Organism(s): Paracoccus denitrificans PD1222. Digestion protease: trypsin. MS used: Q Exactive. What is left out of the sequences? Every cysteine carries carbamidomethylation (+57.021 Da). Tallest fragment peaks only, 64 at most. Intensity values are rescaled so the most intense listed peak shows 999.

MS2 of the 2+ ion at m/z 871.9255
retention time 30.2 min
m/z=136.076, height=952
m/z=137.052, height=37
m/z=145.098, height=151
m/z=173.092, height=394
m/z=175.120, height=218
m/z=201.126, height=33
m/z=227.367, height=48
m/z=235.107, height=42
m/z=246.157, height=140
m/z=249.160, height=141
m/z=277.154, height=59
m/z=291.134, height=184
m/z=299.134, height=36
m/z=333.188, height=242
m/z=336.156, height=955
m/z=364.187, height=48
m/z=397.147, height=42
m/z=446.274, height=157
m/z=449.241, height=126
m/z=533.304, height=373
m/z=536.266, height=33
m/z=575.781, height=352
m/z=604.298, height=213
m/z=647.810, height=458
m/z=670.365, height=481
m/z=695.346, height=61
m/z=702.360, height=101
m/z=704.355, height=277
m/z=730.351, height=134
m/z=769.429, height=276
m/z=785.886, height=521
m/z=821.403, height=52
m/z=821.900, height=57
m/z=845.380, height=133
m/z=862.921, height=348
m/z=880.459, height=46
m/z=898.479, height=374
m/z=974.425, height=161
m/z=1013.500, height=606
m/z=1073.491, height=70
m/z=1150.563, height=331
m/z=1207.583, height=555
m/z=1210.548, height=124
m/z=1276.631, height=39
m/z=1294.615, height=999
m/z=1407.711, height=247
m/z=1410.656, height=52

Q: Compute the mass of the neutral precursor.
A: It comes to 1741.836 Da, via (m/z − 1.00728) × 2.

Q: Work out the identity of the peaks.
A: 175.120 (y(1)), 246.157 (y(2)), 333.188 (y(3)), 446.274 (y(4)), 533.304 (y(5)), 670.365 (y(6)), 769.429 (y(7)), 898.479 (y(8)), 1013.500 (y(9)), 1150.563 (y(10)), 575.781 (y(10)^2), 1207.583 (y(11)), 604.298 (y(11)^2), 1294.615 (y(12)), 647.810 (y(12)^2), 1407.711 (y(13)), 704.355 (y(13)^2), 785.886 (y(14)^2), 821.403 (y(15)^2), 173.092 (b(2)), 336.156 (b(3)), 449.241 (b(4)), 536.266 (b(5)), 730.351 (b(7)), 845.380 (b(8)), 974.425 (b(9)), 1073.491 (b(10)), 1210.548 (b(11)), 1410.656 (b(13)), 880.459 (y(8)-18), 695.346 (y(13)-18^2), 145.098 (a(2)), 702.360 (a(7)), 862.921 (prec-18^2), 201.126 (internal LS), 235.107 (internal AY), 249.160 (internal YL-28), 277.154 (internal YL), 364.187 (internal YLS), 397.147 (internal SGHD), 136.076 (Y immonium), 821.900 (y(15)^2 M+1)

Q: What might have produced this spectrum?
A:
* TAYLSGHDEVHSLSAR [99%]

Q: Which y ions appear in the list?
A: y1, y2, y3, y4, y5, y6, y7, y8, y9, y10, y11, y12, y13, y14 and y15.